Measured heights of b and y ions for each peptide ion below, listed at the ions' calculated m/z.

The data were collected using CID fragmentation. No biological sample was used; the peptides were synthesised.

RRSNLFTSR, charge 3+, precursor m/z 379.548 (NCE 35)
157.108 Th / 769 b2^2
175.119 Th / 4231 y1
200.624 Th / 769 b3^2
255.637 Th / 385 y4^2
257.646 Th / 2693 b4^2
262.151 Th / 1923 y2
313.210 Th / 385 b2
314.188 Th / 1154 b5^2
363.199 Th / 10000 y3
387.722 Th / 1154 b6^2
438.246 Th / 1923 b7^2
481.762 Th / 4231 b8^2
490.767 Th / 3845 y8^2
510.267 Th / 6152 y4
623.351 Th / 1154 y5

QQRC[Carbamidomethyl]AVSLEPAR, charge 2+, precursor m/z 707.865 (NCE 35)
343.209 Th / 6401 y3
472.251 Th / 800 y4
579.806 Th / 800 y10^2
585.336 Th / 400 y5
643.835 Th / 400 y11^2
644.293 Th / 2000 b5
672.367 Th / 3201 y6
743.362 Th / 800 b6
771.436 Th / 1200 y7
842.473 Th / 1200 y8
943.478 Th / 800 b8
1002.504 Th / 2000 y9
1072.520 Th / 10000 b9
1240.610 Th / 1200 b11

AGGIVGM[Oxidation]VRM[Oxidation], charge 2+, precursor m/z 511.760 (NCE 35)
166.053 Th / 200 y1
186.087 Th / 400 b3
299.171 Th / 3101 b4
322.154 Th / 1400 y2
362.678 Th / 800 y6^2
398.240 Th / 3799 b5
419.220 Th / 800 y7^2
421.223 Th / 1100 y3
429.237 Th / 500 b9^2
447.730 Th / 1000 y8^2
455.261 Th / 600 b6
476.241 Th / 700 y9^2
568.258 Th / 900 y4
602.297 Th / 600 b7
625.280 Th / 10000 y5
701.365 Th / 1400 b8
724.348 Th / 9102 y6
857.466 Th / 1300 b9

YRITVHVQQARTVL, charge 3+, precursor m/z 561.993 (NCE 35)
320.172 Th / 400 b2
385.719 Th / 10000 b6^2
408.240 Th / 100 y7^2
435.253 Th / 3999 b7^2
457.775 Th / 800 y8^2
488.319 Th / 800 y4
499.283 Th / 2600 b8^2
526.304 Th / 1200 y9^2
534.303 Th / 300 b4
575.838 Th / 100 y10^2
598.830 Th / 700 b10^2
626.362 Th / 200 y11^2
633.372 Th / 3501 b5
676.881 Th / 400 b11^2
682.904 Th / 1000 y12^2
687.415 Th / 4900 y6
727.405 Th / 1000 b12^2
770.431 Th / 5000 b6
776.939 Th / 2700 b13^2
815.473 Th / 6699 y7
869.499 Th / 1200 b7
914.542 Th / 2400 y8

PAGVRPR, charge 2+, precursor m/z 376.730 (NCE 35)
169.097 Th / 5435 b2
175.119 Th / 4565 y1
226.119 Th / 1957 b3
241.148 Th / 870 b5^2
264.174 Th / 1087 y4^2
272.172 Th / 7173 y2
289.674 Th / 1087 b6^2
292.685 Th / 8042 y5^2
325.187 Th / 2174 b4
328.204 Th / 10000 y6^2
428.273 Th / 3696 y3
481.288 Th / 5000 b5
527.341 Th / 1522 y4
578.341 Th / 2391 b6
584.363 Th / 8911 y5
655.400 Th / 5435 y6

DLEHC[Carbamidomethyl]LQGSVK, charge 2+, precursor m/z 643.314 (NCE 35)
229.118 Th / 700 b2
246.181 Th / 900 y2
328.129 Th / 200 b5^2
333.213 Th / 700 y3
358.161 Th / 300 b3
384.671 Th / 400 b6^2
390.235 Th / 2800 y4
396.208 Th / 200 y7^2
448.700 Th / 500 b7^2
464.737 Th / 10000 y8^2
477.211 Th / 500 b8^2
495.220 Th / 2200 b4
518.293 Th / 1600 y5
520.727 Th / 4500 b9^2
529.258 Th / 3301 y9^2
570.261 Th / 500 b10^2
585.800 Th / 6401 y10^2
631.377 Th / 3000 y6
655.250 Th / 1300 b5
768.334 Th / 1700 b6
791.408 Th / 7002 y7
896.393 Th / 3799 b7
928.467 Th / 4800 y8
953.415 Th / 1100 b8
1040.447 Th / 1899 b9
1057.510 Th / 1500 y9
1139.515 Th / 2200 b10

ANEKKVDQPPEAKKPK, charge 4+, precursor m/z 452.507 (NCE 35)
147.113 Th / 238 y1
186.087 Th / 714 b2
222.116 Th / 238 b4^2
244.166 Th / 1071 y2
250.681 Th / 238 y4^2
286.200 Th / 10000 y5^2
298.852 Th / 238 y8^3
315.130 Th / 476 b3
335.698 Th / 833 b6^2
337.514 Th / 238 b9^3
341.538 Th / 357 y9^3
369.865 Th / 238 b10^3
372.261 Th / 1190 y3
393.211 Th / 4167 b7^2
399.248 Th / 357 y7^2
412.879 Th / 833 b11^3
436.558 Th / 714 b12^3
455.601 Th / 119 y12^3
457.241 Th / 952 b8^2
479.256 Th / 238 b13^3
498.300 Th / 2142 y13^3
500.355 Th / 595 y4
505.767 Th / 1071 b9^2
511.803 Th / 1548 y9^2
521.954 Th / 2500 b14^3
541.314 Th / 2500 y14^3
554.293 Th / 1548 b10^2
569.317 Th / 1428 y10^2
571.393 Th / 1310 y5
579.328 Th / 1071 y15^3
618.851 Th / 8569 y11^2
654.333 Th / 476 b12^2
670.388 Th / 595 b6
682.898 Th / 595 y12^2
700.435 Th / 119 y6
718.381 Th / 595 b13^2
782.428 Th / 714 b14^2
785.415 Th / 595 b7
797.488 Th / 357 y7
894.541 Th / 119 y8
913.474 Th / 476 b8

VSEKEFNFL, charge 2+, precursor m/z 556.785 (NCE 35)
187.108 Th / 800 b2
279.170 Th / 3201 y2
316.150 Th / 300 b3
393.213 Th / 1000 y3
399.213 Th / 100 y6^2
417.703 Th / 700 b7^2
444.245 Th / 700 b4
463.735 Th / 300 y7^2
491.237 Th / 10000 b8^2
507.251 Th / 2400 y8^2
540.282 Th / 1100 y4
573.288 Th / 900 b5
669.324 Th / 300 y5
720.356 Th / 2500 b6
797.419 Th / 1100 y6
834.399 Th / 6499 b7
926.462 Th / 2500 y7
981.468 Th / 3000 b8
1013.494 Th / 2100 y8

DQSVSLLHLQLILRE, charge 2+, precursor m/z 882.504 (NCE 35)
304.162 Th / 400 y2
331.125 Th / 200 b3
417.246 Th / 1000 y3
430.193 Th / 100 b4
440.730 Th / 100 b8^2
511.311 Th / 400 y8^2
517.225 Th / 200 b5
530.330 Th / 1400 y4
567.853 Th / 200 y9^2
624.395 Th / 400 y10^2
630.309 Th / 400 b6
643.414 Th / 1899 y5
667.911 Th / 1500 y11^2
717.446 Th / 1300 y12^2
730.927 Th / 200 b13^2
743.393 Th / 900 b7
760.962 Th / 2400 y13^2
771.472 Th / 3501 y6
808.978 Th / 6499 b14^2
824.991 Th / 4600 y14^2
884.556 Th / 400 y7
993.536 Th / 1801 b9
1021.615 Th / 10000 y8
1121.595 Th / 1400 b10
1134.699 Th / 5098 y9
1234.679 Th / 1200 b11
1247.783 Th / 1600 y10
1334.815 Th / 3799 y11
1347.763 Th / 1300 b12
1433.884 Th / 400 y12
1460.847 Th / 800 b13
1520.916 Th / 600 y13

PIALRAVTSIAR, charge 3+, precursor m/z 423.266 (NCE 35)
211.144 Th / 500 b2
361.240 Th / 200 b7^2
411.763 Th / 200 b8^2
446.272 Th / 200 y4
493.809 Th / 500 y9^2
529.327 Th / 10000 y10^2
547.320 Th / 400 y5
585.870 Th / 2700 y11^2

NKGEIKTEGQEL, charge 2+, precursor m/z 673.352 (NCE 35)
243.145 Th / 1300 b2
261.145 Th / 200 y2
300.167 Th / 200 b3
429.209 Th / 2800 b4
446.225 Th / 300 y4
450.743 Th / 200 b8^2
523.772 Th / 1300 y9^2
542.293 Th / 5601 b5
543.283 Th / 2200 b10^2
552.283 Th / 300 y10^2
575.267 Th / 400 y5
607.804 Th / 8301 b11^2
616.330 Th / 4099 y11^2
771.436 Th / 400 b7
804.410 Th / 4099 y7
900.479 Th / 2700 b8
917.494 Th / 2900 y8
957.500 Th / 200 b9
1046.536 Th / 900 y9
1085.559 Th / 1899 b10
1103.558 Th / 10000 y10
1214.601 Th / 100 b11

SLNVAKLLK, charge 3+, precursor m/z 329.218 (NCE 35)
147.113 Th / 200 y1
201.123 Th / 1600 b2
251.192 Th / 200 y4^2
260.197 Th / 100 y2
286.710 Th / 200 y5^2
336.244 Th / 300 y6^2
373.281 Th / 300 y3
393.266 Th / 10000 y7^2
414.235 Th / 100 b4
449.808 Th / 1700 y8^2
572.413 Th / 600 y5

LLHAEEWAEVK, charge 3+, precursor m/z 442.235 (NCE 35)
147.113 Th / 1300 y1
188.116 Th / 200 y3^2
223.634 Th / 900 y4^2
227.175 Th / 500 b2
246.181 Th / 10000 y2
282.661 Th / 1000 b5^2
316.674 Th / 4700 y5^2
347.182 Th / 5200 b6^2
364.234 Th / 900 b3
375.224 Th / 4600 y3
381.195 Th / 400 y6^2
435.271 Th / 1200 b4
446.261 Th / 1100 y4
475.740 Th / 3501 b8^2
481.235 Th / 200 y8^2
540.261 Th / 4800 b9^2
549.764 Th / 1600 y9^2
564.314 Th / 3101 b5
589.796 Th / 700 b10^2
606.306 Th / 3899 y10^2
632.340 Th / 7798 y5
693.357 Th / 8501 b6
761.383 Th / 900 y6
879.436 Th / 1300 b7
950.473 Th / 400 b8
1079.516 Th / 300 b9